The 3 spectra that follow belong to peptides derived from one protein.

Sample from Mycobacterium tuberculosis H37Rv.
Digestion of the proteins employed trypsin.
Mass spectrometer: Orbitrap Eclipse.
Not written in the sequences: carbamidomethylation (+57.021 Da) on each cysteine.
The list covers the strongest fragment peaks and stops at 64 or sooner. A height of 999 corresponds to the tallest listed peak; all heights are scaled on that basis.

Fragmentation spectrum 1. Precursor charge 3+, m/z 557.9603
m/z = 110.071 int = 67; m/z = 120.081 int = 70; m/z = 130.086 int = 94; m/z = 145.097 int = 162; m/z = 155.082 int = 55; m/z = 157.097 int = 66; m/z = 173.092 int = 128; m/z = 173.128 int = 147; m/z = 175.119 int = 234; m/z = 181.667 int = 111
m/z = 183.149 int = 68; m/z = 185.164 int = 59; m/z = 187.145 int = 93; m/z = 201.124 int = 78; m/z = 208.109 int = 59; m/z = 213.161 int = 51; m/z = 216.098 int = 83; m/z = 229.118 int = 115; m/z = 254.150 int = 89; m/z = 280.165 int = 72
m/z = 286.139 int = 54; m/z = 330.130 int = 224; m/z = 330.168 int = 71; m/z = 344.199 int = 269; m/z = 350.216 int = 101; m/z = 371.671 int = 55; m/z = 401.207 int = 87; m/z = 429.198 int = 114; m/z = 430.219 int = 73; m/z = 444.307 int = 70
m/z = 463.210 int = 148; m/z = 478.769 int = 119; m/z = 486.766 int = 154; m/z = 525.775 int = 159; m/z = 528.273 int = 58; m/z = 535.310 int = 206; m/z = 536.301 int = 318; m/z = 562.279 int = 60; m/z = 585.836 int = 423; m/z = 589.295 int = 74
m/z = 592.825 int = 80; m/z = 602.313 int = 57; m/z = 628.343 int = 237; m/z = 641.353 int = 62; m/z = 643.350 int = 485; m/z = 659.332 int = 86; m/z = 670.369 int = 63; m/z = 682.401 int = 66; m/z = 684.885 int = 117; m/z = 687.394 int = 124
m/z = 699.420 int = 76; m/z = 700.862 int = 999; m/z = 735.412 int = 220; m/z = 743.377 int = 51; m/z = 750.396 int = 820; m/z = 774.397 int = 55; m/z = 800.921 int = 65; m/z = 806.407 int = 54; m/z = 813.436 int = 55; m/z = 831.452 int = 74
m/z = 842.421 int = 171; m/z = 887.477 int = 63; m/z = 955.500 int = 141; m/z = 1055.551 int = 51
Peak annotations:
- y12++, 700.862
- y13++, 750.396
- y11++, 643.350
- y10++, 585.836
- y9++, 536.301
- y5++, 344.199
- y1+, 175.119
- internal-VDD, 330.130
- y7-NH3+, 842.421
- a2+, 145.097
- y8++, 486.766
- internal-TV-CO, 173.128
- y8-NH3+, 955.500
- b2+, 173.092
- y5+, 687.394
- internal-VDDV, 429.198
- b3-H2O+, 254.150
- internal-TV, 201.124
- y7++, 430.219
- y3+, 444.307
- y14++, 800.921
- y5-NH3+, 670.369
- internal-VL-CO, 185.164
- b8+, 813.436
- b2-H2O+, 155.082
- internal-LGD, 286.139
- internal-VL, 213.161
Leading candidate: ATVDDVVLGDNELRR (confidence 99%)

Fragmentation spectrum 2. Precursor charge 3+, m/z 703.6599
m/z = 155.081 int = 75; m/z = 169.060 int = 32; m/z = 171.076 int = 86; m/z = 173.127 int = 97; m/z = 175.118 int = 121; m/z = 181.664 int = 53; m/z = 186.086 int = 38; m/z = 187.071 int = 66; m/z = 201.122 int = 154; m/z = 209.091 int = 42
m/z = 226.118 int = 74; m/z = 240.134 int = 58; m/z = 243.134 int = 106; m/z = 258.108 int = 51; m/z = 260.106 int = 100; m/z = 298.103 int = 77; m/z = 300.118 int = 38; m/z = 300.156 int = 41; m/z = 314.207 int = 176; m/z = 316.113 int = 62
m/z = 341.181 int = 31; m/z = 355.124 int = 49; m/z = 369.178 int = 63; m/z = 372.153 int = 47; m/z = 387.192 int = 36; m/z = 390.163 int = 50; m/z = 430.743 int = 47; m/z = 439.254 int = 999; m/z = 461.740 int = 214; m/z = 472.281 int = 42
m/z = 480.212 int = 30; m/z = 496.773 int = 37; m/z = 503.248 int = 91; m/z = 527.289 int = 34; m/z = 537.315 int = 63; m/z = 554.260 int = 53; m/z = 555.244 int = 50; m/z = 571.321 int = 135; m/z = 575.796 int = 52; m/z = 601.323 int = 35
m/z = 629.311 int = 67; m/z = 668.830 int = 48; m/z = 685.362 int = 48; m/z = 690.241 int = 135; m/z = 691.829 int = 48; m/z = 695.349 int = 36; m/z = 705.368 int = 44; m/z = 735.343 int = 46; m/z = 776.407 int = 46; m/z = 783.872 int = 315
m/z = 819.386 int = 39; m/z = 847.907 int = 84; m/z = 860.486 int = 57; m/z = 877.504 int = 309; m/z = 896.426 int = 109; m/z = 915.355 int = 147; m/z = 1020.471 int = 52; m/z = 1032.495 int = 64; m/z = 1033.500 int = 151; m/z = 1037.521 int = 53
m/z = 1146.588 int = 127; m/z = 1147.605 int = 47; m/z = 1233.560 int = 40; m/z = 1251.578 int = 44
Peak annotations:
- y8++, 439.254
- y15++, 783.872
- y8+, 877.504
- y11-H2O+, 1146.588
- y1+, 175.118
- y18++, 896.426
- b2-H2O+, 171.076
- y17++, 847.907
- internal-PG, 155.081
- internal-PGA, 226.118
- y8-NH3+, 860.486
- y13++, 691.829
- y8-NH3++, 430.743
- y14++, 735.343
- y16++, 819.386
- b3-H2O+, 300.118
- y9++, 496.773
- y5+, 527.289
Leading candidate: STEPGAPSSMGDDPPRPASPR (confidence 99%)

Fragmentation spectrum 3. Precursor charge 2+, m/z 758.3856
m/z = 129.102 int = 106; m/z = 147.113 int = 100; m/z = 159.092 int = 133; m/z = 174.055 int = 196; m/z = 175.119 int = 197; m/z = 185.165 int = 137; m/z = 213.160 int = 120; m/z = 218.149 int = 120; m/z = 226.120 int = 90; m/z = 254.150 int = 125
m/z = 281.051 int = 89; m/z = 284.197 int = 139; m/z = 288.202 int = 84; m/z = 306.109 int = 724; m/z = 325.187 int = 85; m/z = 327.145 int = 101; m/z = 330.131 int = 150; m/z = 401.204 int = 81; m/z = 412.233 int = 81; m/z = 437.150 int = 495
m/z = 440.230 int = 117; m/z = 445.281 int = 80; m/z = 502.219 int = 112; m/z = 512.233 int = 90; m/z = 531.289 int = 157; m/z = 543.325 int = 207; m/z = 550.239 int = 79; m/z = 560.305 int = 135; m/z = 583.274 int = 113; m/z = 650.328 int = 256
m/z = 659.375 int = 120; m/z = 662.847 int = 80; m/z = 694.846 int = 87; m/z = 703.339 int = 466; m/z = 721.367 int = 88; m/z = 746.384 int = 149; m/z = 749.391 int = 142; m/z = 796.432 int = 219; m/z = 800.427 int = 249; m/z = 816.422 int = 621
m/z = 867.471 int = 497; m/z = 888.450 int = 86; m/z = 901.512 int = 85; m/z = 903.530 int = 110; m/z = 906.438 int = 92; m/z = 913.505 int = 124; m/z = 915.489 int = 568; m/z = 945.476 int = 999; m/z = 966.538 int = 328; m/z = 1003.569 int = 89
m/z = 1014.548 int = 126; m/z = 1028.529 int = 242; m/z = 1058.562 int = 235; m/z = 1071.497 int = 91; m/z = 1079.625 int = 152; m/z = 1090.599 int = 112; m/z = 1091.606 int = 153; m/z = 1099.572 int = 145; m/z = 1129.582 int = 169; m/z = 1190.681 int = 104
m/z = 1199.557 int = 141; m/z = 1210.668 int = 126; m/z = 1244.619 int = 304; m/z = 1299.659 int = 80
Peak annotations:
- y7+, 816.422
- y8+, 915.489
- y6+, 703.339
- y11+, 1244.619
- y1+, 175.119
- y10+, 1129.582
- y4+, 531.289
- internal-VDD, 330.131
- precursor-H2O++, 749.391
- y9+, 1014.548
- b3-H2O+, 254.150
- b6-H2O+, 583.274
- b5+, 502.219
- y2+, 288.202
Leading candidate: ATVDDVVLGDNELR (confidence 99%)
Likely co-fragmented peptide: TTTLADLGAEPSAIR/2 at m/z 758.40, with y5+ 543.325, y8+ 800.427, y9+ 913.505, y11+ 1099.572

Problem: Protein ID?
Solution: Uncharacterized protein Rv2850c (Rv2850c, P9WPR3).

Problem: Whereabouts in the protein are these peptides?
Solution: ATVDDVVLGDNELR (218-231), ATVDDVVLGDNELRR (218-232), STEPGAPSSMGDDPPRPASPR (336-356).

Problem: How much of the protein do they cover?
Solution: The coverage comes to 36 of 629 residues, or 6%.